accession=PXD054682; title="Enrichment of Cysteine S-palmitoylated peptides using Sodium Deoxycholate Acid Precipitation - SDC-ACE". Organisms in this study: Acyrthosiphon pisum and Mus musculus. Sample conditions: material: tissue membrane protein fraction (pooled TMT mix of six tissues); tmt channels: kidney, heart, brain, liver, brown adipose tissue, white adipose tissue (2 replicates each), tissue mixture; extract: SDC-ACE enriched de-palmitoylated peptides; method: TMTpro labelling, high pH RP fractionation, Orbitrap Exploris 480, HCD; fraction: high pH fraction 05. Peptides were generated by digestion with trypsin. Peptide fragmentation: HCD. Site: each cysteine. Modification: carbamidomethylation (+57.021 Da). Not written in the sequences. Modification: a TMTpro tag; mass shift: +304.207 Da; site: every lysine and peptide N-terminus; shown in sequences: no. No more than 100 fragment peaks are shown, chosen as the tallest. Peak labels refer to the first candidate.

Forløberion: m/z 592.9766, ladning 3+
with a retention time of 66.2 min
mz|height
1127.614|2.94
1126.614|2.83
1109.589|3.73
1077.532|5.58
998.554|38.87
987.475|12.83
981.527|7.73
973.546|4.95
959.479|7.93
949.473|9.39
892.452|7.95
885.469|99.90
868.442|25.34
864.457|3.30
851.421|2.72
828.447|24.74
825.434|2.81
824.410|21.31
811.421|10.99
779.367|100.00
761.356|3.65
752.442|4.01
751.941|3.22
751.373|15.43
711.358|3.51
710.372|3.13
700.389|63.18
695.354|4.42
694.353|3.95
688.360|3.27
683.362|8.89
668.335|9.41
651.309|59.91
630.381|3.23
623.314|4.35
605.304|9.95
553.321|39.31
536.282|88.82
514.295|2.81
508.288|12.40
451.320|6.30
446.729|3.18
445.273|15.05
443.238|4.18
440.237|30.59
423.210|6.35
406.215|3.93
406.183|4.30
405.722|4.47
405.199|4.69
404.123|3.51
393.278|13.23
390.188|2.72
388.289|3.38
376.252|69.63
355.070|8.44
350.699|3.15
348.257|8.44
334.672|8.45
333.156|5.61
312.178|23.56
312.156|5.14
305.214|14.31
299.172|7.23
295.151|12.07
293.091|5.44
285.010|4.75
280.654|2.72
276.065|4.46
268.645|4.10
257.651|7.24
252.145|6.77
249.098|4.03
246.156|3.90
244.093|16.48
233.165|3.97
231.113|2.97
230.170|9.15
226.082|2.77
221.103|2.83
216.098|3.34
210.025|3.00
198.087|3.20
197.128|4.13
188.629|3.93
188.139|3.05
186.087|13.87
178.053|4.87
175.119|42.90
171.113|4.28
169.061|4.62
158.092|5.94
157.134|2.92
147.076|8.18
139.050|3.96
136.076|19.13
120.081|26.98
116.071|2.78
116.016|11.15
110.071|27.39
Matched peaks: 175.119 = y1 +R; 312.178 = y2 +H; 440.237 = y3 +Q; 553.321 = y4 +L; 700.389 = y5 +F; 350.699 = y5^2; 828.447 = y6 +Q; 885.469 = y7 +G; 443.238 = y7^2; 998.554 = y8 +L; 1126.614 = y9 +Q; 376.252 = b1 +A; 536.282 = b2 +C; 651.309 = b3 +N[+0.9840]; 779.367 = b4 +Q; 892.452 = b5 +L; 949.473 = b6 +G; 1077.532 = b7 +Q; 158.092 = y1-NH3; 295.151 = y2-NH3; 423.210 = y3-NH3; 683.362 = y5-NH3; 811.421 = y6-NH3; 406.215 = y6-NH3^2; 868.442 = y7-NH3; 981.527 = y8-NH3; 1109.589 = y9-NH3; 761.356 = b4-H2O; 348.257 = a1; 508.288 = a2; 623.314 = a3; 751.373 = a4; 864.457 = a5; 171.113 = internal LG; 186.087 = internal GQ; 216.098 = internal N[+0.9840]Q-CO; 244.093 = internal N[+0.9840]Q; 276.065 = internal CN[+0.9840]; 299.172 = internal QLG; 333.156 = internal GQF; 404.123 = internal CN[+0.9840]Q; 110.071 = imm(H); 120.081 = imm(F); 305.214 = whole tag; 1127.614 = y9+i
Proposed peptides: {"ACN[+0.9840]QLGQFLQHR": "99%"}
Mods: deamidation on N3 | Formula: C70[13C]7H122N22[15N]2O22S | Calculated mass: 1775.9062 Da | Precursor mass error: +1.0 ppm | Matched intensity: 75% | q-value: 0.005 | Observed mass: 1775.908 Da | Residues the ladder does not order: none